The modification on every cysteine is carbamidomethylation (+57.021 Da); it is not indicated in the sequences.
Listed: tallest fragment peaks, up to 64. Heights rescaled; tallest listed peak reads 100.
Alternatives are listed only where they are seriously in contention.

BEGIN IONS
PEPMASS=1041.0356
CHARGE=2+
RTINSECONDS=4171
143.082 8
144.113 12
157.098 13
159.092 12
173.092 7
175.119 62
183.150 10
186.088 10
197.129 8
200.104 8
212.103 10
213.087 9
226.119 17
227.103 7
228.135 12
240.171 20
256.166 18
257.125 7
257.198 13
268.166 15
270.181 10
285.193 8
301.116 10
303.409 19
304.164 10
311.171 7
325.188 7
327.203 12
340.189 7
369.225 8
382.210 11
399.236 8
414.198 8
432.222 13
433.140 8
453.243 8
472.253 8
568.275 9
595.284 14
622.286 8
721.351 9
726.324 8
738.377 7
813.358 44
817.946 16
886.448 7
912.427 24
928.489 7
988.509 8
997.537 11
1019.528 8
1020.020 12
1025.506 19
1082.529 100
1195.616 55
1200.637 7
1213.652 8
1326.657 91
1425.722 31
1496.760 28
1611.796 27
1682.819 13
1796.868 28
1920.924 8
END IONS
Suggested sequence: [Carbamyl]-KLNADAVMIGLVSMYQER (moderate); alternatively K[Carbamyl]LNADAVMIGLVSMYQER (very low)
The site of the modification is ambiguous.
Protein: Lipoprotein (NITINOP_0116, A0A0S4KRY2)
Protein's organism: Candidatus Nitrospira
Observed mass: 2080.057 Da
What each peak is, taking the likeliest candidate: a1 = 144.113, y1 = 175.119, int(NA) = 186.088, int(LN) = 228.135, a2 = 257.198, b2-NH3 = 268.166, int(GLV) = 270.181, b2 = 285.193, int(NAD) = 301.116, y2 = 304.164, b3-NH3 = 382.210, b3 = 399.236, int(LNAD) = 414.198, y3 = 432.222, b4-NH3 = 453.243, b5-NH3 = 568.275, y4 = 595.284, y5 = 726.324, b7-NH3 = 738.377, y6 = 813.358, b8 = 886.448, y7 = 912.427, y8 = 1025.506, y9 = 1082.529, y10 = 1195.616, y11 = 1326.657, y12 = 1425.722, y13 = 1496.760, y14 = 1611.796, y15 = 1682.819, y16 = 1796.868

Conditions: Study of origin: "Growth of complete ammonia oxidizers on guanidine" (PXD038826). organism=Candidatus Nitrospira inopinata. Proteins were cut into peptides with trypsin. Precursors were fragmented using HCD; instrument: Q Exactive HF.